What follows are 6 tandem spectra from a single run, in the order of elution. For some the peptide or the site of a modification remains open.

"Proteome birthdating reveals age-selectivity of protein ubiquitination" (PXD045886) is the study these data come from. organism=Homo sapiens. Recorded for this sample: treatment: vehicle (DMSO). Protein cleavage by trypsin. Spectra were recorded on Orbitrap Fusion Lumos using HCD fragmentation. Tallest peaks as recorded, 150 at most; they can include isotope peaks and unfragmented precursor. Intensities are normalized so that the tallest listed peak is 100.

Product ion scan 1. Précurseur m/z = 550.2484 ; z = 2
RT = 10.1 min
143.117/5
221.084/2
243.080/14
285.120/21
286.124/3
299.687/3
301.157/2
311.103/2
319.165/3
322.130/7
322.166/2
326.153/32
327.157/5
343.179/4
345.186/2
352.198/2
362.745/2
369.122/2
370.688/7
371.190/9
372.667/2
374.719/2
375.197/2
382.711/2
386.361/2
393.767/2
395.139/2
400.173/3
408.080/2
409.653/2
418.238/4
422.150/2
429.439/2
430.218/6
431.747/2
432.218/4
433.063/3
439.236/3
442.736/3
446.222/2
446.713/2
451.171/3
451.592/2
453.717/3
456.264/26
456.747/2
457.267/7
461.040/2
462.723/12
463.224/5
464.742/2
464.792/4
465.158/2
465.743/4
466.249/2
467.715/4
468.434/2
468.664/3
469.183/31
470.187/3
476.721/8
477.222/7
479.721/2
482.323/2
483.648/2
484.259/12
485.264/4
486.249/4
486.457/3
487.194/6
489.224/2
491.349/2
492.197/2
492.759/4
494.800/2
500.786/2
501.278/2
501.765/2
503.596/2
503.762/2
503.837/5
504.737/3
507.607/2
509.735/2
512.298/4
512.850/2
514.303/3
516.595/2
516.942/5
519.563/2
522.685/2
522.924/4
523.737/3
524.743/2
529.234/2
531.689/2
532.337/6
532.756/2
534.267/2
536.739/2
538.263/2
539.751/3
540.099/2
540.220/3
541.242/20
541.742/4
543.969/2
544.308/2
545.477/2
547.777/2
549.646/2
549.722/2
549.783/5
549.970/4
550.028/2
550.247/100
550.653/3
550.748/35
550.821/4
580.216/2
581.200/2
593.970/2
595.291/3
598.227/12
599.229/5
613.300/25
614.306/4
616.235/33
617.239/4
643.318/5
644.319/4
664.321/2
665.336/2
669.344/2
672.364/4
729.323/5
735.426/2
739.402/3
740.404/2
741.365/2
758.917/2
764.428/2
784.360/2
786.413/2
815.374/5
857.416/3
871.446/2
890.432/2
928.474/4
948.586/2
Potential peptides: unidentified

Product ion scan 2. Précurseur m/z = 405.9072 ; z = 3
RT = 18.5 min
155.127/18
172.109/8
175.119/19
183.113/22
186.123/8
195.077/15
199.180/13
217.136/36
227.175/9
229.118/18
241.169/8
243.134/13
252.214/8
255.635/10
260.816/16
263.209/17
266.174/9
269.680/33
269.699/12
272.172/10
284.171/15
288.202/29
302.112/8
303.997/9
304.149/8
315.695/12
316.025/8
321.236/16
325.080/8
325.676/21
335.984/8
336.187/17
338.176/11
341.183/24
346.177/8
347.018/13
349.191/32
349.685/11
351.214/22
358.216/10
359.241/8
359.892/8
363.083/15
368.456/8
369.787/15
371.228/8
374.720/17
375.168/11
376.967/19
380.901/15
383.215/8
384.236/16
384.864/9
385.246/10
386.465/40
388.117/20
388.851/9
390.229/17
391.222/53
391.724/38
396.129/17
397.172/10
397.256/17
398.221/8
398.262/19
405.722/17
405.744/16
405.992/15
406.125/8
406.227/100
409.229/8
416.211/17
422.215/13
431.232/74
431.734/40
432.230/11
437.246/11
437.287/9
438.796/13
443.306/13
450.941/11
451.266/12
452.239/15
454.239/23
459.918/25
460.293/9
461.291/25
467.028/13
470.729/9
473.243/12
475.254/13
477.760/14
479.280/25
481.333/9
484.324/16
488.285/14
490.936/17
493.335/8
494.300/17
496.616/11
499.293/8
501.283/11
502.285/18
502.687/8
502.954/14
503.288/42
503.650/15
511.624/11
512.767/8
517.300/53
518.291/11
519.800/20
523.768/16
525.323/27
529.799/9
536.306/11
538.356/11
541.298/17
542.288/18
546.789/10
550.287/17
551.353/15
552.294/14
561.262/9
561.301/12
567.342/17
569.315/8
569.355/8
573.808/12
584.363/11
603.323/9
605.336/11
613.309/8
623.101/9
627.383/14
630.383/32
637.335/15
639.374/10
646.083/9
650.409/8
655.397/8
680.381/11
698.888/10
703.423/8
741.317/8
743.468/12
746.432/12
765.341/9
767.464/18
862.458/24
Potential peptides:
1. EVMILITGAHK[Label:2H(4)] - 25%
2. another sequence or form - 75%
Annotation:
  288.202 y2
  517.300 y5
  630.383 y6
  315.695 y6^2
  743.468 y7
  494.300 y9^2
  229.118 b2
  473.243 b4
  499.293 y5-H2O

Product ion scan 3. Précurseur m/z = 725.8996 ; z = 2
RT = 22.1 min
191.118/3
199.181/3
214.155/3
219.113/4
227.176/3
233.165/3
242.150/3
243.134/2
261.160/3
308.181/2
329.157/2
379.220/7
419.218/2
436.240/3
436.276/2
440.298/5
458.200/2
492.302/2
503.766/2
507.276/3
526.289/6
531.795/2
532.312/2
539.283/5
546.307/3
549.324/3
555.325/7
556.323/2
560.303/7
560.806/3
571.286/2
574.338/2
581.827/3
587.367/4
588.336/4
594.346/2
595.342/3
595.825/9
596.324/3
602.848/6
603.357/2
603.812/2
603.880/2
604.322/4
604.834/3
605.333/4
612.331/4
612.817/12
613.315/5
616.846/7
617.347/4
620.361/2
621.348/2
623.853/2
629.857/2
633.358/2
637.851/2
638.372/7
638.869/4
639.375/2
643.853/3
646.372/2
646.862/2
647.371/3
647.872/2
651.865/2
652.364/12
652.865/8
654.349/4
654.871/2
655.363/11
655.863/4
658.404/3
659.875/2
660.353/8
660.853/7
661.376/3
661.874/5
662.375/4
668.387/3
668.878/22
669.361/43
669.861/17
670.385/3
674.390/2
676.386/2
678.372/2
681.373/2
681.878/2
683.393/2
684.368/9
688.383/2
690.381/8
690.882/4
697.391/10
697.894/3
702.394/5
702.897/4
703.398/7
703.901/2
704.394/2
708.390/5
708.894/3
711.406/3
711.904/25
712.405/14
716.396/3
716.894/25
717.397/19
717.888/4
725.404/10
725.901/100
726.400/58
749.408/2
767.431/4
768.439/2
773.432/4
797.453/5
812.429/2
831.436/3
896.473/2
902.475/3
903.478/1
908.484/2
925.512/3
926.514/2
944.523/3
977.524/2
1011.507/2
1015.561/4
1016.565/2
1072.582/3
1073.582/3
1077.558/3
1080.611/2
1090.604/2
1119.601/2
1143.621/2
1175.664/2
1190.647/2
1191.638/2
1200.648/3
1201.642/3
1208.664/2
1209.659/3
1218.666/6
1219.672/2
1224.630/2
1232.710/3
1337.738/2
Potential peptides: no reliable match

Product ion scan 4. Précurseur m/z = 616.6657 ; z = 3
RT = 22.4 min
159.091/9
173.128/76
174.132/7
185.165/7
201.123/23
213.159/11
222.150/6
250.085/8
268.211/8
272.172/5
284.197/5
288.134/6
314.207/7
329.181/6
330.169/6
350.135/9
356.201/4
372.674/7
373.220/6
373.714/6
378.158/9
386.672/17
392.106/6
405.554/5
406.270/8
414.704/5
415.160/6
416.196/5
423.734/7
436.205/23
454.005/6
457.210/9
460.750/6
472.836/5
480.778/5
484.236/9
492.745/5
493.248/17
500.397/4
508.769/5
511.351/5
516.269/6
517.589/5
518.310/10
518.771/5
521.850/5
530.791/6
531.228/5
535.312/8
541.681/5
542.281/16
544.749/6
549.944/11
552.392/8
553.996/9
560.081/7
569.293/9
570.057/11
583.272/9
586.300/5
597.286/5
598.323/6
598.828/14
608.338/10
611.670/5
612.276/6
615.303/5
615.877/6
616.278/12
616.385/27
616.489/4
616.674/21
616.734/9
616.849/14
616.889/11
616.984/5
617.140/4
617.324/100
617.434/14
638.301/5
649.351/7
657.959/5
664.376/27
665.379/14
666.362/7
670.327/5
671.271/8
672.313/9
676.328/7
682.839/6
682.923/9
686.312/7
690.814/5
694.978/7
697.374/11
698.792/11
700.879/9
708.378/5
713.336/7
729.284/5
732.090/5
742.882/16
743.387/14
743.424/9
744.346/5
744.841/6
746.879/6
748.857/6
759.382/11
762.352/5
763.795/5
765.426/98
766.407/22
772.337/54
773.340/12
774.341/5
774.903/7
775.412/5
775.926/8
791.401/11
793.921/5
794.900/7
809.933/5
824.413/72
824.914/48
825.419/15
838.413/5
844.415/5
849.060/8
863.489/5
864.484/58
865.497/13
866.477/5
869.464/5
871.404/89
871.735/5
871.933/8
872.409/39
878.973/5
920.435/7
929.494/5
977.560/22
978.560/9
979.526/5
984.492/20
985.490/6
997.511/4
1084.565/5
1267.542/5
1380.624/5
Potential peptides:
1. NSSHAGAFVIVTEEAIAK[Label:2H(4)] - 75%
2. another sequence or form - 25%
Annotation:
  664.376 y6
  765.426 y7
  772.337 b8
  386.672 b8^2
  871.404 b9
  436.205 b9^2
  984.492 b10
  492.745 b10^2
  542.281 b11^2
  518.310 y5-NH3
  480.778 y9-NH3^2
  378.158 b8-NH3^2
  484.236 b10-NH3^2
  713.336 b14-NH3^2
  748.857 b15-NH3^2
  314.207 internal IVT
  665.379 y6 iso1
  773.340 b8 iso1
  774.341 b8 iso2
  872.409 b9 iso1
  985.490 b10 iso1

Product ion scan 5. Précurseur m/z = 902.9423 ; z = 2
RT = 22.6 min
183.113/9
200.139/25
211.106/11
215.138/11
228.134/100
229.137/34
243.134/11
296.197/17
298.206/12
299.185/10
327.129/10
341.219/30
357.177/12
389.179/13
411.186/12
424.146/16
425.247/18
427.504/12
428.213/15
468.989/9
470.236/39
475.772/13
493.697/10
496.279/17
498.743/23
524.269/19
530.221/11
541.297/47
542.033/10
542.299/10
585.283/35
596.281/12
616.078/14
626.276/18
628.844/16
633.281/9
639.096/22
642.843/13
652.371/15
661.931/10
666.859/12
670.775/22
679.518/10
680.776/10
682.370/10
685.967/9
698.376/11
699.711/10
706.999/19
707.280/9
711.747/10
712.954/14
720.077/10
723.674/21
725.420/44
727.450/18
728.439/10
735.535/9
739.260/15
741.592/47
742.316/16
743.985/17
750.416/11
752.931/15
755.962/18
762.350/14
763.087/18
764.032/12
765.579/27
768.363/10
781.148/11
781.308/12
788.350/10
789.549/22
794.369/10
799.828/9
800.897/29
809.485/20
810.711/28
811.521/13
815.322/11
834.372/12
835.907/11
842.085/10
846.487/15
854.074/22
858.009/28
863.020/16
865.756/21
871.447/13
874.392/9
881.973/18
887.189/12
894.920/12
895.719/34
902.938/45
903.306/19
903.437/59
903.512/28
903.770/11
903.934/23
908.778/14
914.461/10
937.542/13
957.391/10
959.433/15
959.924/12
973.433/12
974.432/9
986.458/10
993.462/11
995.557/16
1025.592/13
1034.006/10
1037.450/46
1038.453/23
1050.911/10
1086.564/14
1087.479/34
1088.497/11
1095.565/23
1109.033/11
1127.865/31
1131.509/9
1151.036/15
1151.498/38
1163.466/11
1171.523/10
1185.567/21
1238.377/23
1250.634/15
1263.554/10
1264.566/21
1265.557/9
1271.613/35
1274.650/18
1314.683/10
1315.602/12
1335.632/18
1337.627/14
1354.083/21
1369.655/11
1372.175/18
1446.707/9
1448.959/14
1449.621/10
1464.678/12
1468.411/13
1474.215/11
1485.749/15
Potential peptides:
1. LNLEAINYM[Oxidation]AADGDFK[Label:2H(4)] - 99%
PTMs: oxidation on M9 and a SILAC label on K16
Cleavages seen: 9 of 15
Annotation:
  298.206 y2
  585.283 y5
  874.392 y8
  1037.450 y9
  1151.498 y10
  1264.566 y11
  1464.678 y13
  228.134 b2
  341.219 b3
  541.297 b5
  1335.632 b12
  1271.613 y12-CH4SO
  211.106 b2-NH3
  524.269 b5-NH3
  750.416 b7-H2O
  914.461 b8-NH3
  200.139 a2
  902.938 parent^2
  357.177 internal NLE
  428.213 internal NLEA
  229.137 b2 iso1
  542.299 b5 iso1
  903.437 parent^2 iso1
  903.934 parent^2 iso2
  1038.453 y9 iso1

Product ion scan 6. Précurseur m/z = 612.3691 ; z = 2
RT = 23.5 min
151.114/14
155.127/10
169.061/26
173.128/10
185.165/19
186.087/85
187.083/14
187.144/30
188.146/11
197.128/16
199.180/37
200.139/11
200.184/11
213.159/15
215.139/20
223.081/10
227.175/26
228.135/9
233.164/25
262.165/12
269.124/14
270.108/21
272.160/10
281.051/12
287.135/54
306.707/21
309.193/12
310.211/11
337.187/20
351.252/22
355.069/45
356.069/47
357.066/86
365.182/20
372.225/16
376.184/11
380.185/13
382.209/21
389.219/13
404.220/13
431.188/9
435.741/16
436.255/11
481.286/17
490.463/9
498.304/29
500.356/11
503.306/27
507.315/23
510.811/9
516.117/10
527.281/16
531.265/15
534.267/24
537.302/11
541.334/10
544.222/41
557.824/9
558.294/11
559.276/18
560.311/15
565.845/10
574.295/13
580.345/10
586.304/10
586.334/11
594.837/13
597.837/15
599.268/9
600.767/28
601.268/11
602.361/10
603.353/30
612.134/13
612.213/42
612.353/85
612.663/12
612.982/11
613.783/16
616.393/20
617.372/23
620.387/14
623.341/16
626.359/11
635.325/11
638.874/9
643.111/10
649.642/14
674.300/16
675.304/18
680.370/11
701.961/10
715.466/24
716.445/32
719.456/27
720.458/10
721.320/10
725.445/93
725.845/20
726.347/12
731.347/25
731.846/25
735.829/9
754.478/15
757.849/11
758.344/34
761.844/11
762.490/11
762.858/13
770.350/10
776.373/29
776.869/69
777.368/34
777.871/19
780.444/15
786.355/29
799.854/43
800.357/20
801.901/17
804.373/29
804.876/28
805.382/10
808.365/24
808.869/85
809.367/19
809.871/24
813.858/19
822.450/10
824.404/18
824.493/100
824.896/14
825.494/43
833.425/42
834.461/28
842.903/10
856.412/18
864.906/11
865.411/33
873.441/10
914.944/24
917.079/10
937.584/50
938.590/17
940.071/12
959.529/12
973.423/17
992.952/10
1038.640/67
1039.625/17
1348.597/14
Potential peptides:
1. GQTLVVQFTVK[Label:2H(4)] - 40%
2. another sequence or form - 60%
Annotation:
  351.252 y3
  725.445 y6
  937.584 y8
  1038.640 y9
  186.087 b2
  287.135 b3
  481.286 y4-NH3
  510.811 y9-H2O^2
  169.061 b2-NH3
  269.124 b3-H2O
  270.108 b3-NH3
  382.209 b4-H2O
  580.345 b6-H2O
  603.353 parent-H2O^2
  938.590 y8 iso1